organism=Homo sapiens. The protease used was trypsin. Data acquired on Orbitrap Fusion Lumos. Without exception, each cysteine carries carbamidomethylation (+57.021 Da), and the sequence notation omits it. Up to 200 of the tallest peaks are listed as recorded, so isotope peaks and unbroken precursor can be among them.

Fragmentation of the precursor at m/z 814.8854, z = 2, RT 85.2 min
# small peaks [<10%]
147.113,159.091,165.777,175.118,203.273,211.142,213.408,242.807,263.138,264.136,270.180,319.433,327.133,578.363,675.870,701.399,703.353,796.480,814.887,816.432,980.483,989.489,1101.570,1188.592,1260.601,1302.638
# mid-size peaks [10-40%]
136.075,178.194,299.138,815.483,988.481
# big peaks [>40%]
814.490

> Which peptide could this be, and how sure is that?
YYNSIGDIIDHYR - near certain

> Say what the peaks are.
imm. Y 136.075
y1 175.118
a2 299.138
b2 327.133
y5 703.353
parent^2 814.887
y8 988.481
y8+i 989.489
y9 1101.570
y10 1188.592
y11 1302.638

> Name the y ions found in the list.
y1, y5, y8, y9, y10 and y11.

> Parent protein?
Ras GTPase-activating protein 1 (RASA1, P20936), residues 415 to 427.

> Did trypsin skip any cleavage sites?
Zero missed sites.

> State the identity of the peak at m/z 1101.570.
Ion y9 is the peak at m/z 1101.570: the last 9 residues (IGDIIDHYR), charge 1+.